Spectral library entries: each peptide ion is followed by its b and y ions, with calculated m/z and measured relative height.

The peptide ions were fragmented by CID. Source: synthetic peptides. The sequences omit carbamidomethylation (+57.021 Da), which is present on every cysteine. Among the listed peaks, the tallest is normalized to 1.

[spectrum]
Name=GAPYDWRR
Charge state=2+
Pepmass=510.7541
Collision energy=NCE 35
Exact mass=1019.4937
[175.119]=0.141 "y(1)"
[226.119]=0.009 "b(3)"
[316.667]=0.035 "y(4)^2"
[331.220]=0.011 "y(2)"
[389.182]=0.011 "b(4)"
[398.198]=0.013 "y(5)^2"
[446.725]=1.000 "y(6)^2"
[482.243]=0.046 "y(7)^2"
[504.209]=0.081 "b(5)"
[517.299]=0.295 "y(3)"
[632.326]=0.042 "y(4)"
[690.288]=0.010 "b(6)"
[795.390]=0.028 "y(5)"
[846.389]=0.160 "b(7)"
[892.442]=0.021 "y(6)"
[963.480]=0.001 "y(7)"

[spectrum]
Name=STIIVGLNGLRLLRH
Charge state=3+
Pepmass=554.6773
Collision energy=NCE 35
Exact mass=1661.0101
[156.077]=0.005 "y(1)"
[189.087]=0.029 "b(2)"
[213.135]=0.005 "y(3)^2"
[302.171]=0.103 "b(3)"
[312.178]=0.010 "y(2)"
[347.727]=0.029 "y(5)^2"
[404.269]=0.024 "y(6)^2"
[415.255]=0.185 "b(4)"
[425.262]=0.025 "y(3)"
[432.780]=0.070 "y(7)^2"
[489.801]=0.096 "y(8)^2"
[514.324]=0.183 "b(5)"
[538.346]=0.051 "y(4)"
[546.343]=0.081 "y(9)^2"
[562.843]=0.028 "b(11)^2"
[571.345]=0.024 "b(6)"
[574.854]=1.000 "y(10)^2"
[619.385]=0.014 "b(12)^2"
[624.388]=0.937 "y(11)^2"
[675.927]=0.004 "b(13)^2"
[680.930]=0.716 "y(12)^2"
[684.429]=0.023 "b(7)"
[694.447]=0.013 "y(5)"
[737.472]=0.741 "y(13)^2"
[753.978]=0.118 "b(14)^2"
[787.996]=0.005 "y(14)^2"
[798.472]=0.010 "b(8)"
[807.531]=0.001 "y(6)"
[855.493]=0.007 "b(9)"
[864.553]=0.002 "y(7)"
[968.578]=0.005 "b(10)"
[978.596]=0.001 "y(8)"
[1091.680]=0.001 "y(9)"
[1124.679]=0.001 "b(11)"
[1237.763]=0.001 "b(12)"
[1360.854]=0.001 "y(12)"

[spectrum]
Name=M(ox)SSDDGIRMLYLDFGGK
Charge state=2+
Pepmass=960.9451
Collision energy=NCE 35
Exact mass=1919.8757
[322.107]=0.031 "b(3)"
[408.224]=1.000 "y(4)"
[437.134]=0.041 "b(4)"
[505.208]=0.045 "b(9)^2"
[522.265]=0.043 "y(9)^2"
[523.251]=0.297 "y(5)"
[552.161]=0.118 "b(5)"
[600.316]=0.038 "y(10)^2"
[609.182]=0.070 "b(6)"
[636.335]=0.208 "y(6)"
[643.281]=0.064 "b(11)^2"
[685.368]=0.475 "y(12)^2"
[699.823]=0.154 "b(12)^2"
[742.882]=0.446 "y(13)^2"
[757.337]=0.126 "b(13)^2"
[799.398]=0.337 "y(7)"
[800.395]=0.139 "y(14)^2"
[843.911]=0.123 "y(15)^2"
[859.382]=0.100 "b(15)^2"
[878.367]=0.181 "b(8)"
[887.427]=0.220 "y(16)^2"
[887.892]=0.220 "b(16)^2"
[912.483]=0.124 "y(8)"
[1009.408]=0.053 "b(9)"
[1043.523]=0.112 "y(9)"
[1122.492]=0.253 "b(10)"
[1199.624]=0.082 "y(10)"
[1285.555]=0.278 "b(11)"
[1369.730]=0.313 "y(12)"
[1398.639]=0.270 "b(12)"
[1484.757]=0.068 "y(13)"
[1513.666]=0.826 "b(13)"
[1599.784]=0.012 "y(14)"
[1660.734]=0.151 "b(14)"
[1686.816]=0.020 "y(15)"
[1717.756]=0.086 "b(15)"
[1773.848]=0.030 "y(16)"
[1774.777]=0.067 "b(16)"

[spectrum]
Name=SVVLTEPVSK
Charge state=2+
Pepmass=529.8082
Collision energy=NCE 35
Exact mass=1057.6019
[187.108]=0.312 "b(2)"
[234.145]=0.046 "y(2)"
[280.158]=0.004 "y(5)^2"
[286.176]=0.480 "b(3)"
[333.213]=0.007 "y(3)"
[387.224]=0.016 "y(7)^2"
[399.260]=0.403 "b(4)"
[430.266]=0.281 "y(4)"
[436.758]=0.729 "y(8)^2"
[486.292]=0.038 "y(9)^2"
[500.308]=0.234 "b(5)"
[559.309]=0.413 "y(5)"
[629.350]=0.147 "b(6)"
[660.356]=1.000 "y(6)"
[726.403]=0.004 "b(7)"
[773.440]=0.752 "y(7)"
[825.472]=0.057 "b(8)"
[872.509]=0.943 "y(8)"
[912.504]=0.072 "b(9)"
[971.577]=0.002 "y(9)"